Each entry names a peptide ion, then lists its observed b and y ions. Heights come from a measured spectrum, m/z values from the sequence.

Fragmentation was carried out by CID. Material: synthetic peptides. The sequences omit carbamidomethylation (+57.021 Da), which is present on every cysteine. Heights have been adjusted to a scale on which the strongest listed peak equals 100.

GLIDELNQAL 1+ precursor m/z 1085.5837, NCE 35
  (445.241, 3) y4
  (528.266, 5) b5
  (558.325, 5) y5
  (641.350, 11) b6
  (687.367, 3) y6
  (755.393, 12) b7
  (802.394, 4) y7
  (883.452, 61) b8
  (915.478, 6) y8
  (954.489, 100) b9

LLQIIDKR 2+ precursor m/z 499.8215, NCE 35
  (175.119, 9) y1
  (227.175, 9) b2
  (303.214, 100) y2
  (355.234, 21) b3
  (386.737, 21) y6++
  (418.241, 9) y3
  (443.279, 18) y7++
  (468.318, 12) b4
  (531.325, 21) y4
  (581.402, 7) b5
  (644.409, 32) y5
  (696.429, 40) b6
  (772.468, 29) y6

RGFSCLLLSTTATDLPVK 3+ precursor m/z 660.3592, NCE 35
  (343.234, 39) y3
  (417.718, 10) b7++
  (456.318, 23) y4
  (474.260, 16) b8++
  (517.776, 10) b9++
  (571.345, 16) y5
  (573.324, 6) y11++
  (618.824, 13) b11++
  (672.393, 35) y6
  (704.866, 13) b13++
  (721.345, 6) b6
  (743.430, 39) y7
  (762.380, 48) b14++
  (809.940, 26) y15++
  (818.922, 100) b15++
  (834.429, 13) b7
  (844.477, 23) y8
  (916.982, 48) b17++
  (945.525, 6) y9
  (947.513, 13) b8
  (1032.557, 6) y10
  (1034.545, 3) b9